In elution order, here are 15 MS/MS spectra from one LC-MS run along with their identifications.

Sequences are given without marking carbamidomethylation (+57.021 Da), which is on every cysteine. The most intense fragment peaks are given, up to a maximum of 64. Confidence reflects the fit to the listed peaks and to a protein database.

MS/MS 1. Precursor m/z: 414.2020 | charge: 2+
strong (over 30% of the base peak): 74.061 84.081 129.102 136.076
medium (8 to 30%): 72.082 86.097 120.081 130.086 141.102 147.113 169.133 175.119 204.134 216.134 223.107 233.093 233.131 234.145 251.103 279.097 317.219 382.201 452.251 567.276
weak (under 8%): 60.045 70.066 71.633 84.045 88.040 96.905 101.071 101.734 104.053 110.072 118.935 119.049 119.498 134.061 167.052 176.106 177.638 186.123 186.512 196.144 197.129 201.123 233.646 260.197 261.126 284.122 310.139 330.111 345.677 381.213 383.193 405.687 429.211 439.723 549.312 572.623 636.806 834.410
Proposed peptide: YDTMLGK - probable
Calculated monoisotopic mass: 826.3895 Da
Share of listed intensity explained: 53%
Cleavages seen: 4 of 6
Fragment matches:
147.113 → y1
204.134 → y2
317.219 → y3
549.312 → y5
279.097 → b2
129.102 → y1-H2O
130.086 → y1-NH3
186.123 → y2-H2O
251.103 → a2
405.687 → precursor-NH3++
74.061 → imm(T)
84.081 → imm(K-NH3)
86.097 → imm(L/I)
88.040 → imm(D)
104.053 → imm(M)
136.076 → imm(Y)

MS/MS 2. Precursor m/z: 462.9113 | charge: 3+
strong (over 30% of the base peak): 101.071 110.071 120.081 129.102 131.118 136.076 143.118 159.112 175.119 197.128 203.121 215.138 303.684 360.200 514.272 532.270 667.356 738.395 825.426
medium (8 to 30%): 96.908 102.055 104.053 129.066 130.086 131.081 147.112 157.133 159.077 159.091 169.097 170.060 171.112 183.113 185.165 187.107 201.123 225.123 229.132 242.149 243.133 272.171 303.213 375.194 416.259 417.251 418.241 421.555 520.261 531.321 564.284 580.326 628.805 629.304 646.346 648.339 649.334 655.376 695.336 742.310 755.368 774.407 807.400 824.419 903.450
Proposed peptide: LQELEQDIDRK - probable
Calculated monoisotopic mass: 1385.7151 Da
Share of listed intensity explained: 22%
Cleavages seen: 8 of 10
Fragment matches:
147.112 → y1
303.213 → y2
418.241 → y3
531.321 → y4
646.346 → y5
774.407 → y6
903.450 → y7
242.149 → b2
129.102 → y1-H2O
130.086 → y1-NH3
564.284 → y9-H2O++
628.805 → y10-NH3++
225.123 → b2-NH3
101.071 → imm(Q)
102.055 → imm(E)
629.304 → y10-NH3++ 13C

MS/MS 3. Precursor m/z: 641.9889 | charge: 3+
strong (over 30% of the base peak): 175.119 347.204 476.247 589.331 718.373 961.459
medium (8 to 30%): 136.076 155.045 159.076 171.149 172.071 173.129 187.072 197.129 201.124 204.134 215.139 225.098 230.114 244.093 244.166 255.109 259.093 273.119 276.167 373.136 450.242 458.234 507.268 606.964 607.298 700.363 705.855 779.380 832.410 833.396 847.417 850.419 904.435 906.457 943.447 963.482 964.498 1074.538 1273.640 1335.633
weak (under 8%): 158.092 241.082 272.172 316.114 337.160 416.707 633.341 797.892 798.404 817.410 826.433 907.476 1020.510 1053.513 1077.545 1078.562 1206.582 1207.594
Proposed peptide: ANTAGVHGAALGGEEIEATR - secure
Calculated monoisotopic mass: 1922.9446 Da
Share of listed intensity explained: 69%
Cleavages seen: 13 of 19
Fragment matches:
175.119 → y1
276.167 → y2
347.204 → y3
476.247 → y4
589.331 → y5
718.373 → y6
847.417 → y7
904.435 → y8
961.459 → y9
1074.538 → y10
1273.640 → y13
705.855 → y14++
779.380 → b9
850.419 → b10
1077.545 → b13
1206.582 → b14
1335.633 → b15
458.234 → y4-H2O
230.114 → y4-NH3++
700.363 → y6-H2O
943.447 → y9-H2O
832.410 → b10-H2O
833.396 → b10-NH3
416.707 → b10-H2O++
158.092 → a2
159.076 → int(GE-CO)
187.072 → int(GE)
241.082 → int(EE-H2O)
244.093 → int(GGE)
259.093 → int(EE)
316.114 → int(GEE)
337.160 → int(HGAA)
373.136 → int(GGEE)

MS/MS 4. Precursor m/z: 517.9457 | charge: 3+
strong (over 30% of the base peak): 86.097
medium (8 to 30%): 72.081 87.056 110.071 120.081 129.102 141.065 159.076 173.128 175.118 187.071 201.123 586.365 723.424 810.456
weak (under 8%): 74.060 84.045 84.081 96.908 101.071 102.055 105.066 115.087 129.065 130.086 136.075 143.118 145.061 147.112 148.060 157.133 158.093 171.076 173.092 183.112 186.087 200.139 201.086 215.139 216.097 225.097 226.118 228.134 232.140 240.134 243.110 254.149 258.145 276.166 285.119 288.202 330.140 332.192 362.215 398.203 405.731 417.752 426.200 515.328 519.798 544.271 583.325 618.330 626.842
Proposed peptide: ADLSGANLSHANLLR - secure
Calculated monoisotopic mass: 1550.8165 Da
Share of listed intensity explained: 69%
Cleavages seen: 9 of 14
Fragment matches:
175.118 → y1
288.202 → y2
515.328 → y4
586.365 → y5
723.424 → y6
362.215 → y6++
810.456 → y7
405.731 → y7++
583.325 → y11++
626.842 → y12++
187.071 → b2
158.093 → y1-NH3
618.330 → y12-NH3++
426.200 → b5-H2O
159.076 → a2
101.071 → int(GA-CO)
129.065 → int(GA)
145.061 → int(SG)
173.128 → int(LS-CO)
183.112 → int(LS-H2O)
186.087 → int(AN)
200.139 → int(NL-CO)
201.123 → int(LS)
216.097 → int(SGA)
225.097 → int(SH)
228.134 → int(NL)
240.134 → int(LSG-H2O)
243.110 → int(GAN)
258.145 → int(LSG)
330.140 → int(SGAN)
86.097 → imm(L/I)
87.056 → imm(N)
110.071 → imm(H)

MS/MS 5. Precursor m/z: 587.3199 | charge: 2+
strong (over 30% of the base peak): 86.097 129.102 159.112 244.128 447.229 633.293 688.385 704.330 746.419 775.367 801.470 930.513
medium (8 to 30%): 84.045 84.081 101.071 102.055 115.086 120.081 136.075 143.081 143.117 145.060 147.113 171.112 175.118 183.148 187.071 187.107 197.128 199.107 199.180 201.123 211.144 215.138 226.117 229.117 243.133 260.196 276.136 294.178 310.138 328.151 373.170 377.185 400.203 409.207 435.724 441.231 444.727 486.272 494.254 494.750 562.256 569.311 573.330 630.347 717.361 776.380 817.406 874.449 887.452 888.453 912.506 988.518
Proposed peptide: SGVELTPTELK - secure
Calculated monoisotopic mass: 1172.6289 Da
Share of listed intensity explained: 35%
Cleavages seen: 6 of 10
Fragment matches:
147.113 → y1
260.196 → y2
688.385 → y6
801.470 → y7
930.513 → y8
145.060 → b2
244.128 → b3
373.170 → b4
129.102 → y1-H2O
912.506 → y8-H2O
226.117 → b3-H2O
310.138 → int(PTE-H2O)
328.151 → int(PTE)
441.231 → int(ELTP)
84.045 → imm(E-H2O)
84.081 → imm(K-NH3)
86.097 → imm(L/I)
102.055 → imm(E)
Another precursor seems to contribute: M(ox)KTPLTEAVAAADSQGR (3+), giving y1 175.118, b2 276.136, b3 377.185, y4 447.229, y5 562.256, y6 633.293, y7 704.330, y8 775.367, b7 817.406, b8 888.453

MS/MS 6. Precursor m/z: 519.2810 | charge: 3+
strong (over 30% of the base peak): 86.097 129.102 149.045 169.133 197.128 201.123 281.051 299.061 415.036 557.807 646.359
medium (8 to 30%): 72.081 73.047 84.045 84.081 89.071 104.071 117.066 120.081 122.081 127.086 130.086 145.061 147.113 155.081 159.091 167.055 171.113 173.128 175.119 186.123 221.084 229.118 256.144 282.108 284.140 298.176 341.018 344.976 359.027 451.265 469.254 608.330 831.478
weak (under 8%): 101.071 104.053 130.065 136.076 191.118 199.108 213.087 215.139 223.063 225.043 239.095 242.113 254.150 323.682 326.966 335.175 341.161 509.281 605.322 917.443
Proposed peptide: SGPVTPWGKPTLGMK - secure
Calculated monoisotopic mass: 1554.8228 Da
Share of listed intensity explained: 34%
Cleavages seen: 9 of 14
Fragment matches:
147.113 → y1
335.175 → y3
646.359 → y6
323.682 → y6++
831.478 → y8
509.281 → y9++
557.807 → y10++
608.330 → y11++
145.061 → b2
242.113 → b3
129.102 → y1-H2O
130.086 → y1-NH3
117.066 → a2
254.150 → int(GPV)
298.176 → int(PVT)
341.161 → int(PWG)
469.254 → int(PWGK)
72.081 → imm(V)
84.081 → imm(K-NH3)
86.097 → imm(L/I)
104.053 → imm(M)
159.091 → imm(W)

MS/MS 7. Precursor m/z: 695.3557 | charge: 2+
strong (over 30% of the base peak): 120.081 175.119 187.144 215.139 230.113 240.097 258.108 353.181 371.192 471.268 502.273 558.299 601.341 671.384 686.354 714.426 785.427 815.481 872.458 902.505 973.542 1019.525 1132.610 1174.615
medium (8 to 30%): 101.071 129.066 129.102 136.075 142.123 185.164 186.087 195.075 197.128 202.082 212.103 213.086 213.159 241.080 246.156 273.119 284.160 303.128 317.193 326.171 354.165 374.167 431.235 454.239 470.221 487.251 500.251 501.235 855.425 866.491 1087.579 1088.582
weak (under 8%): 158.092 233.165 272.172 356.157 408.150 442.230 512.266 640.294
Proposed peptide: QEIFSNLSPAQR - probable
Calculated monoisotopic mass: 1388.7048 Da
Share of listed intensity explained: 53%
Cleavages seen: 8 of 11
Fragment matches:
175.119 → y1
471.268 → y4
558.299 → y5
671.384 → y6
785.427 → y7
872.458 → y8
1019.525 → y9
1132.610 → y10
258.108 → b2
371.192 → b3
158.092 → y1-NH3
454.239 → y4-NH3
855.425 → y8-NH3
240.097 → b2-H2O
241.080 → b2-NH3
353.181 → b3-H2O
354.165 → b3-NH3
500.251 → b4-H2O
501.235 → b4-NH3
101.071 → a1
230.113 → a2
686.354 → precursor-H2O++
202.082 → int(SN)
120.081 → imm(F)
Another precursor seems to contribute: ITSNASTIVANAAR (2+), giving b2 215.139, y2 246.156, y3 317.193, y4 431.235, b5 487.251, y5 502.273, y6 601.341, y7 714.426, y9 902.505, y10 973.542, y11 1087.579, y12 1174.615

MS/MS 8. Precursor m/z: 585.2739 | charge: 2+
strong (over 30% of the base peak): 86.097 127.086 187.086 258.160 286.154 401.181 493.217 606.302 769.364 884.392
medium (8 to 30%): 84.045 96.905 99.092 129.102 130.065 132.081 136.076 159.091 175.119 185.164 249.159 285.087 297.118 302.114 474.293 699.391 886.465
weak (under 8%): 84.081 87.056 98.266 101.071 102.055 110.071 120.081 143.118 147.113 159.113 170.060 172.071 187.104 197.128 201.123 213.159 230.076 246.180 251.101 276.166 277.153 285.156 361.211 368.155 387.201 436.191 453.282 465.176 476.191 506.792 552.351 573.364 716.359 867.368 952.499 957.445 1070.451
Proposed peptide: VWDYLGCTR - secure
Calculated monoisotopic mass: 1168.5335 Da
Share of listed intensity explained: 57%
Cleavages seen: 6 of 8
Fragment matches:
175.119 → y1
276.166 → y2
493.217 → y4
606.302 → y5
769.364 → y6
884.392 → y7
286.154 → b2
401.181 → b3
476.191 → y4-NH3
867.368 → y7-NH3
258.160 → a2
249.159 → int(YL-CO)
277.153 → int(YL)
302.114 → int(WD)
465.176 → int(WDY)
86.097 → imm(L/I)
136.076 → imm(Y)
159.091 → imm(W)

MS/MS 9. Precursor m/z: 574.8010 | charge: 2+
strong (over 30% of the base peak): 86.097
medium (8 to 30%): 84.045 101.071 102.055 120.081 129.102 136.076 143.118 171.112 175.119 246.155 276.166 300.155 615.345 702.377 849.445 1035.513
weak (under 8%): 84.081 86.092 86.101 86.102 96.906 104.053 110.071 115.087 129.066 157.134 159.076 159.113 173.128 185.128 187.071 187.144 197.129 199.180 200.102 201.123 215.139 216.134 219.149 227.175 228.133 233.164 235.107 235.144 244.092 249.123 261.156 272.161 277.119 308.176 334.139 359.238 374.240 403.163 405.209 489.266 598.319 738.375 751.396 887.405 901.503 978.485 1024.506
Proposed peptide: IGEFSPLETR - secure
Calculated monoisotopic mass: 1147.5873 Da
Share of listed intensity explained: 65%
Cleavages seen: 8 of 9
Fragment matches:
175.119 → y1
276.166 → y2
405.209 → y3
615.345 → y5
308.176 → y5++
702.377 → y6
849.445 → y7
978.485 → y8
1035.513 → y9
171.112 → b2
300.155 → b3
598.319 → y5-NH3
143.118 → a2
272.161 → a3
159.076 → int(GE-CO)
187.071 → int(GE)
235.107 → int(FS)
249.123 → int(EF-CO)
277.119 → int(EF)
334.139 → int(GEF)
84.045 → imm(E-H2O)
86.097 → imm(L/I)
102.055 → imm(E)
120.081 → imm(F)

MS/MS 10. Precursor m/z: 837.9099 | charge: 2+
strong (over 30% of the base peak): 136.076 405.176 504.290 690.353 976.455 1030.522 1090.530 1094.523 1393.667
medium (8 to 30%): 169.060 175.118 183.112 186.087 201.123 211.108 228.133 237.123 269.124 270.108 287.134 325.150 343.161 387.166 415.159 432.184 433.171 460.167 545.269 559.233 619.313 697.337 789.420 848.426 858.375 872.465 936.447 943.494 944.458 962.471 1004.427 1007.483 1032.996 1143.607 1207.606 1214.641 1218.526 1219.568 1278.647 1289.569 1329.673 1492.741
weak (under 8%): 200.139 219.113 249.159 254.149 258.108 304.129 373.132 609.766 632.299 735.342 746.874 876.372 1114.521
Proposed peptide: EVNLEGANLCEASLR - secure
Calculated monoisotopic mass: 1673.8043 Da
Share of listed intensity explained: 16%
Cleavages seen: 7 of 14
Fragment matches:
175.118 → y1
735.342 → y6
848.426 → y7
962.471 → y8
1090.530 → y10
1219.568 → y11
343.161 → b3
944.458 → y8-H2O
211.108 → b2-H2O
325.150 → b3-H2O
201.123 → a2

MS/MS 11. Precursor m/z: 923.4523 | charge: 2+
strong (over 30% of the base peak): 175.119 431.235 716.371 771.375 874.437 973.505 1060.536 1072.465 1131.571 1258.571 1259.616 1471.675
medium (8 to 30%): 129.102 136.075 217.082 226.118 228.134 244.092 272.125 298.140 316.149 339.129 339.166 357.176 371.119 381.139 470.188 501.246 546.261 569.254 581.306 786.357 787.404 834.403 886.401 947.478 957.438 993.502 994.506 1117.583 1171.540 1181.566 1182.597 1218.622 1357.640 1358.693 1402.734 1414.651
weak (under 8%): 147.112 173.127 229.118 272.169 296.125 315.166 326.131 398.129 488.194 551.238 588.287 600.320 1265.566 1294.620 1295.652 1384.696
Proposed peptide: GDVSEVQASVSAGIDAANR - secure
Calculated monoisotopic mass: 1844.8864 Da
Share of listed intensity explained: 51%
Cleavages seen: 12 of 18
Fragment matches:
175.119 → y1
431.235 → y4
546.261 → y5
716.371 → y7
787.404 → y8
874.437 → y9
973.505 → y10
1060.536 → y11
1131.571 → y12
1259.616 → y13
1358.693 → y14
272.125 → b3
488.194 → b5
786.357 → b8
470.188 → b5-H2O
569.254 → b6-H2O
217.082 → int(SE)
228.134 → int(VQ)
229.118 → int(EV)
298.140 → int(VSE-H2O)
315.166 → int(VSAG)
316.149 → int(VSE)
339.166 → int(EVQ-H2O)
357.176 → int(EVQ)

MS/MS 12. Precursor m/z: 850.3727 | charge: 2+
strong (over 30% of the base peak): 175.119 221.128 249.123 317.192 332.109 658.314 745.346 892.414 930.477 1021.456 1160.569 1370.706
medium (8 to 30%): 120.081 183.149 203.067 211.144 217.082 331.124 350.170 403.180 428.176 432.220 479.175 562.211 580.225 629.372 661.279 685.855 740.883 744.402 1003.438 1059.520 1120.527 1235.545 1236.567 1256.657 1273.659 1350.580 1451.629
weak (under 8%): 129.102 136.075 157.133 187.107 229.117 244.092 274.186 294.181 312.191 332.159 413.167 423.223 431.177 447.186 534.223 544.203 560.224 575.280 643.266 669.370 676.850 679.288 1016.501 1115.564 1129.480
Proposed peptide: TFTDDVEFSPEDAAR - secure
Calculated monoisotopic mass: 1698.7373 Da
Share of listed intensity explained: 66%
Cleavages seen: 11 of 14
Fragment matches:
175.119 → y1
317.192 → y3
432.220 → y4
658.314 → y6
745.346 → y7
892.414 → y8
1021.456 → y9
1120.527 → y10
1235.545 → y11
1350.580 → y12
1451.629 → y13
249.123 → b2
350.170 → b3
580.225 → b5
679.288 → b6
1003.438 → y9-H2O
332.159 → b3-H2O
447.186 → b4-H2O
562.211 → b5-H2O
661.279 → b6-H2O
221.128 → a2
217.082 → int(TD)
229.117 → int(VE)
332.109 → int(TDD)
413.167 → int(PEDA)
431.177 → int(TDDV)
479.175 → int(FTDD)
120.081 → imm(F)

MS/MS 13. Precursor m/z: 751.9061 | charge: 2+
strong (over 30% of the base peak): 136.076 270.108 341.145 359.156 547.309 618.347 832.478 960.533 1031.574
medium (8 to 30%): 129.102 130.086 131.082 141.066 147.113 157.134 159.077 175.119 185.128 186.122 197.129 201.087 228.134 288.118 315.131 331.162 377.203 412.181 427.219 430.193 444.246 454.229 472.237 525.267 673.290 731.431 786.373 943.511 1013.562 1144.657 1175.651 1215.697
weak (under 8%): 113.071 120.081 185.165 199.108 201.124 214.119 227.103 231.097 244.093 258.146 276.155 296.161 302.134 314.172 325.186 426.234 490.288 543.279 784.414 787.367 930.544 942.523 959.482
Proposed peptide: GTEAIAQTLAGLTEK - secure
Calculated monoisotopic mass: 1501.7988 Da
Share of listed intensity explained: 77%
Cleavages seen: 13 of 14
Fragment matches:
147.113 → y1
276.155 → y2
377.203 → y3
490.288 → y4
547.309 → y5
618.347 → y6
731.431 → y7
832.478 → y8
960.533 → y9
1031.574 → y10
1144.657 → y11
1215.697 → y12
159.077 → b2
288.118 → b3
359.156 → b4
472.237 → b5
543.279 → b6
129.102 → y1-H2O
130.086 → y1-NH3
258.146 → y2-H2O
942.523 → y9-H2O
943.511 → y9-NH3
1013.562 → y10-H2O
141.066 → b2-H2O
270.108 → b3-H2O
341.145 → b4-H2O
454.229 → b5-H2O
525.267 → b6-H2O
131.082 → a2
331.162 → a4
444.246 → a5
157.134 → int(AI-CO)
185.128 → int(AI)
201.087 → int(EA)
231.097 → int(TE)
296.161 → int(EAI-H2O)
302.134 → int(TEA)
314.172 → int(EAI)

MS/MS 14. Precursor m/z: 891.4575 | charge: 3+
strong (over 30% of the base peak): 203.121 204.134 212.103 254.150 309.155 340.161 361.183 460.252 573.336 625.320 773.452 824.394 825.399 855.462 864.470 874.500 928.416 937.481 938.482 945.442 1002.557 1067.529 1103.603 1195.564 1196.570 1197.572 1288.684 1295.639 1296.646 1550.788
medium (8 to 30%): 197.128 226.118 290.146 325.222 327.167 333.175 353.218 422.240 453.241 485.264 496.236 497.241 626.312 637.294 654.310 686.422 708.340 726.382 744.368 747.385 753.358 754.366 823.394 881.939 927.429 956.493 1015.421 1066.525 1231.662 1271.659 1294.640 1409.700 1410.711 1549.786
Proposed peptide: NSPNQIAGYPGATLGQTQTSILVADR - secure
Calculated monoisotopic mass: 2671.3566 Da
Share of listed intensity explained: 45%
Cleavages seen: 12 of 25
Fragment matches:
290.146 → y2
361.183 → y3
460.252 → y4
573.336 → y5
686.422 → y6
773.452 → y7
874.500 → y8
1002.557 → y9
1103.603 → y10
1231.662 → y11
1288.684 → y12
864.470 → y17++
945.442 → b9
1271.659 → y12-NH3
855.462 → y17-H2O++
937.481 → y18-NH3++
637.294 → b6-NH3
927.429 → b9-H2O
928.416 → b9-NH3
212.103 → int(PN)
226.118 → int(PGA)
327.167 → int(PGAT)
340.161 → int(PNQ)

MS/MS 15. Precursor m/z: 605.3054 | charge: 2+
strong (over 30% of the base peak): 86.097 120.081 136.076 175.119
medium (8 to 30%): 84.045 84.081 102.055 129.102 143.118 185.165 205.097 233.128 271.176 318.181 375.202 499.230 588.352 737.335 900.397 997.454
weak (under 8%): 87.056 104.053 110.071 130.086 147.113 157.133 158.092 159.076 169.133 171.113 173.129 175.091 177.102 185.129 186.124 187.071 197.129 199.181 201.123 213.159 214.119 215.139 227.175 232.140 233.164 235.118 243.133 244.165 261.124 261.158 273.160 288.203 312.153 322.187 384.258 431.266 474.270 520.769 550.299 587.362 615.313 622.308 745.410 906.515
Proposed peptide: LVPYDNWFR - secure
Calculated monoisotopic mass: 1208.5978 Da
Share of listed intensity explained: 53%
Cleavages seen: 6 of 8
Fragment matches:
175.119 → y1
322.187 → y2
622.308 → y4
737.335 → y5
900.397 → y6
997.454 → y7
499.230 → y7++
213.159 → b2
158.092 → y1-NH3
185.165 → a2
169.133 → int(VP-CO)
197.129 → int(VP)
233.128 → int(PY-CO)
261.124 → int(PY)
86.097 → imm(L/I)
87.056 → imm(N)
120.081 → imm(F)
136.076 → imm(Y)

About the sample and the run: Sample details: organism: cyanobacterial consortium (Candidatus Phormidium alkaliphilum with heterotrophic bacteria); material: cell pellet; treatment: 13C-bicarbonate (2% 13C); setting: stirred photobioreactor, 16:8 h light:dark. Protein cleavage by trypsin. Run on Q Exactive, fragmented with HCD.